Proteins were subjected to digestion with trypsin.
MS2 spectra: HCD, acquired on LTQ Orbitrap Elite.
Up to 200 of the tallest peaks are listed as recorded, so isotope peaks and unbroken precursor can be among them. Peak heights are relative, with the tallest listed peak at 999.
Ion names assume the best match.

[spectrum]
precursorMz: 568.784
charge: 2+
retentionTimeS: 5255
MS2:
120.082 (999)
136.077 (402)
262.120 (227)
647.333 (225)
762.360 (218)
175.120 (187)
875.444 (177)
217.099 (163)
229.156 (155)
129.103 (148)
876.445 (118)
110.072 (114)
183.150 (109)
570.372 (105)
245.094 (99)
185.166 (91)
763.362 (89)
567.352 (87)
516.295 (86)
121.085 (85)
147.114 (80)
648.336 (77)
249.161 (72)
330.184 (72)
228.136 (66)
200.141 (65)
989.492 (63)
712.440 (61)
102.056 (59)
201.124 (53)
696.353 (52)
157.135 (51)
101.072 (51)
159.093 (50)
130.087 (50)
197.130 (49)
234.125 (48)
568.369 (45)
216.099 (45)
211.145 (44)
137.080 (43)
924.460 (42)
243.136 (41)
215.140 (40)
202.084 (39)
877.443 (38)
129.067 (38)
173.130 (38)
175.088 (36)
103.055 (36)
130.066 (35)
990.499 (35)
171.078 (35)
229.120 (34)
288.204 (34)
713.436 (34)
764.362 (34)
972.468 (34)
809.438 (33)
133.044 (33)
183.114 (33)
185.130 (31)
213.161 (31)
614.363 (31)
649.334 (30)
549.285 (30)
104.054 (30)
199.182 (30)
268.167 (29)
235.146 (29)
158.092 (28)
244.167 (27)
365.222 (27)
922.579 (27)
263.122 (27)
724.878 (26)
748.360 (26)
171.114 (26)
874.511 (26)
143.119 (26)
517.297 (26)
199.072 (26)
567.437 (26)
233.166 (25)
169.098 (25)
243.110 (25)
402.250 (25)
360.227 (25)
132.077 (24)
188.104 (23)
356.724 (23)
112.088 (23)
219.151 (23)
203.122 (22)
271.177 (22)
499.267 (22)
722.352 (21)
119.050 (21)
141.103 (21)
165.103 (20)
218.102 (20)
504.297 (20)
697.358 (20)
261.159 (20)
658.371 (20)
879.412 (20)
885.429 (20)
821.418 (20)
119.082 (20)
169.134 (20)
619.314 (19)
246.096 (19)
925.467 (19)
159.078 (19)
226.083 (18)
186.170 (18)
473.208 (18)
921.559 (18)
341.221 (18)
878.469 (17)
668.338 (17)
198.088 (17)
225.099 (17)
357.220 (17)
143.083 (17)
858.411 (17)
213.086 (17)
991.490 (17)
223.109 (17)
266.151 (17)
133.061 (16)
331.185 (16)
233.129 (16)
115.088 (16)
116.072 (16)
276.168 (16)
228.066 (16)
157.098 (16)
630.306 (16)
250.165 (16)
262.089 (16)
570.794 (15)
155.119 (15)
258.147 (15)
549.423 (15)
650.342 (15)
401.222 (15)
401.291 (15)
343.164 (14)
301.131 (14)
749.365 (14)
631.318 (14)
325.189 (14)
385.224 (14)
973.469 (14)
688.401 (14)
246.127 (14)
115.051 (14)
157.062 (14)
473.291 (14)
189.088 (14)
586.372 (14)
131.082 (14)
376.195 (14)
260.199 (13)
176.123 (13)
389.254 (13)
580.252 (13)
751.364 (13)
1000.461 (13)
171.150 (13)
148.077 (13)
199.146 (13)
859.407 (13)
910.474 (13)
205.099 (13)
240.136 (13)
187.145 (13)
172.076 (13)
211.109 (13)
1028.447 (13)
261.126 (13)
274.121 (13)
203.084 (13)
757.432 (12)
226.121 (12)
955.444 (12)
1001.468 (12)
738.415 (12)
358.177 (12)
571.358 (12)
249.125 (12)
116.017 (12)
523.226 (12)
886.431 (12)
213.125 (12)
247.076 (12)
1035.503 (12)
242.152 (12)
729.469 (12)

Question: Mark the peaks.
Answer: 175.120 -> y1, 288.204 -> y2, 402.250 -> y3, 516.295 -> y4, 647.333 -> y5, 762.360 -> y6, 875.444 -> y7, 989.492 -> y8, 262.120 -> b2, 158.092 -> y1-NH3, 271.177 -> y2-NH3, 385.224 -> y3-NH3, 499.267 -> y4-NH3, 630.306 -> y5-NH3, 858.411 -> y7-NH3, 972.468 -> y8-NH3, 245.094 -> b2-NH3, 358.177 -> b3-NH3, 473.208 -> b4-NH3, 234.125 -> a2, 200.141 -> int. NL-CO, 201.124 -> int. LD-CO, 228.136 -> int. NL, 229.120 -> int. LD, 247.076 -> int. DM, 343.164 -> int. NLD, 104.054 -> immonium M, 112.088 -> immonium R-NH3, 120.082 -> immonium F, 121.085 -> immonium F isotope, 176.123 -> y1 isotope, 246.096 -> b2-NH3 isotope, 263.122 -> b2 isotope, 517.297 -> y4 isotope, 648.336 -> y5 isotope, 763.362 -> y6 isotope, 764.362 -> y6 2nd isotope, 859.407 -> y7-NH3 isotope, 876.445 -> y7 isotope, 877.443 -> y7 2nd isotope, 973.469 -> y8-NH3 isotope, 990.499 -> y8 isotope

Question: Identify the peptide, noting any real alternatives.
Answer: FNLDMNNLR
Match confidence: 0.99

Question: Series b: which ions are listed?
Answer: b2.